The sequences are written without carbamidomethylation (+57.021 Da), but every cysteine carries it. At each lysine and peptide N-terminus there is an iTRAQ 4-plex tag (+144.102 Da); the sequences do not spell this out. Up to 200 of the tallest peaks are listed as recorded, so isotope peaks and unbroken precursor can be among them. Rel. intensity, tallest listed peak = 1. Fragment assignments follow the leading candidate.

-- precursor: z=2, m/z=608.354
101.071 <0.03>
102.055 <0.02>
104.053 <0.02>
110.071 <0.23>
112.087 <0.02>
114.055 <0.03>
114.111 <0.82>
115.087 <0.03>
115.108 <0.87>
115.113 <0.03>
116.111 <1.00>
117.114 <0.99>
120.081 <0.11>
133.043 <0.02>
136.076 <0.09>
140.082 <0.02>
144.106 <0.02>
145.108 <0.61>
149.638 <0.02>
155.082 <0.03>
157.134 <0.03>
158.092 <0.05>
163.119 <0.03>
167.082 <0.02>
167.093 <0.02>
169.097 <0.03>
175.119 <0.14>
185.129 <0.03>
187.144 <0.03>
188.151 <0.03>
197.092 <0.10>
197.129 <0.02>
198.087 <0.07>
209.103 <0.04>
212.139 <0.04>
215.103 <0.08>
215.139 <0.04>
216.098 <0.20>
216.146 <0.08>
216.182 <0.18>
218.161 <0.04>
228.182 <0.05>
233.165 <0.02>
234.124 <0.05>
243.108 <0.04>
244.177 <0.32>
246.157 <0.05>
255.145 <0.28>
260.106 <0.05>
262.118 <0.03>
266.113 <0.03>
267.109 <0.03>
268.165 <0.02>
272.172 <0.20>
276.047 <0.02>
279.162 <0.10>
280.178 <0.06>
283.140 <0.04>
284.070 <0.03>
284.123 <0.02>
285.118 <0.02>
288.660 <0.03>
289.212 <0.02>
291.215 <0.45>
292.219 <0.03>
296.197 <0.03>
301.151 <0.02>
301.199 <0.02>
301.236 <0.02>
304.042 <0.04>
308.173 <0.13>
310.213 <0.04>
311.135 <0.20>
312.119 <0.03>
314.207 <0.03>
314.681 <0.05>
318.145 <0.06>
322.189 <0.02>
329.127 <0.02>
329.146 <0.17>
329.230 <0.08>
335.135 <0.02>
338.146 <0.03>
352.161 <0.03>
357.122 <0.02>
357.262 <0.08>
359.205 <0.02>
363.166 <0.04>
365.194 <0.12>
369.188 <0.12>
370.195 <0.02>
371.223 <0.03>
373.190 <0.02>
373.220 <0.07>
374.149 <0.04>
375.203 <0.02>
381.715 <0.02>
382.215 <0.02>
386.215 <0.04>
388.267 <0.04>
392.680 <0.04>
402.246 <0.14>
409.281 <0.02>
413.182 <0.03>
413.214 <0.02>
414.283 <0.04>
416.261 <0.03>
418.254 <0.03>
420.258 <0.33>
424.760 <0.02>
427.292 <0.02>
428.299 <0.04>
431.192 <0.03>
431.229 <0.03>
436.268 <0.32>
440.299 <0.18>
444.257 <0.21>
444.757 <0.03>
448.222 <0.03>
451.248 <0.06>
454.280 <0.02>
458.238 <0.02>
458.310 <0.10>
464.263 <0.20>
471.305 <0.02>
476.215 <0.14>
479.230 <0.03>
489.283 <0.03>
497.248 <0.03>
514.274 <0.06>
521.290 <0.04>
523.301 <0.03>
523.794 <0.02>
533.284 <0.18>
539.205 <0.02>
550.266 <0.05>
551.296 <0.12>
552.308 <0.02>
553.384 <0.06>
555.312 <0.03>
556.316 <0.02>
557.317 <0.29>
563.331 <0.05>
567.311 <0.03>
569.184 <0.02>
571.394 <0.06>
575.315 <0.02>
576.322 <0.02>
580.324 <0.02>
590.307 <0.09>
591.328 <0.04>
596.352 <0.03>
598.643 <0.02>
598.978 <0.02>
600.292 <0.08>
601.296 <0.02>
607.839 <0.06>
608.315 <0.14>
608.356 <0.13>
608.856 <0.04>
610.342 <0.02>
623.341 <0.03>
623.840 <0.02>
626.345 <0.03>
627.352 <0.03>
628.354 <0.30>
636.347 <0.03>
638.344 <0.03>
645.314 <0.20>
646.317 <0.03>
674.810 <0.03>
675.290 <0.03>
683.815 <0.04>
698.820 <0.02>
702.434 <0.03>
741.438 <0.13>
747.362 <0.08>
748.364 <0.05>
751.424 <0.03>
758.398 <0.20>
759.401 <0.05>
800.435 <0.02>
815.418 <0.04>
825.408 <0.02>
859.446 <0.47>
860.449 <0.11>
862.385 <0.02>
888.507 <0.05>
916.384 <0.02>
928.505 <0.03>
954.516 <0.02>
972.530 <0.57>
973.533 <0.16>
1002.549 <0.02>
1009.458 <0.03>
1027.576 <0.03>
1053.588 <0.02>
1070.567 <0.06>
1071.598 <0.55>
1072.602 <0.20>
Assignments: 175.119 = y1 +R; 272.172 = y2 +P; 386.215 = y3 +N; 514.274 = y4 +Q; 645.314 = y5 +M; 758.398 = y6 +I; 859.446 = y7 +T; 972.530 = y8 +I; 244.177 = b1 +V; 357.262 = b2 +I; 458.310 = b3 +T; 571.394 = b4 +I; 702.434 = b5 +M; 158.092 = y1-NH3; 255.145 = y2-NH3; 369.188 = y3-NH3; 497.248 = y4-NH3; 954.516 = y8-H2O; 440.299 = b3-H2O; 553.384 = b4-H2O; 216.182 = a1; 608.356 = precursor^2; 373.190 = internal-IMQ; 374.149 = internal-MQN; 101.071 = Imm-Q; 104.053 = Imm-M; 112.087 = Imm-R-NH3; 145.108 = intact tag; 114.111 = reporter ion; 115.108 = reporter ion; 115.113 = reporter ion; 116.111 = reporter ion; 117.114 = reporter ion; 370.195 = y3-NH3+i; 608.856 = precursor^2+i; 646.317 = y5+i; 759.401 = y6+i; 860.449 = y7+i; 973.533 = y8+i
Suggested sequence: VITIMQNPR
Conf.: 99%
PTMs: only the fixed ones | Elemental formula: C50[13C]3H94N15[15N]O14S | Theoretical neutral mass: 1214.6927 Da | Explained intensity: 46% | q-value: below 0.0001 | Order not fixed by the main ion series: none

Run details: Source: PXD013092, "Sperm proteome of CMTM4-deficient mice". The sample comes from Mus musculus. Digestion of the proteins employed trypsin. Acquired on Q Exactive.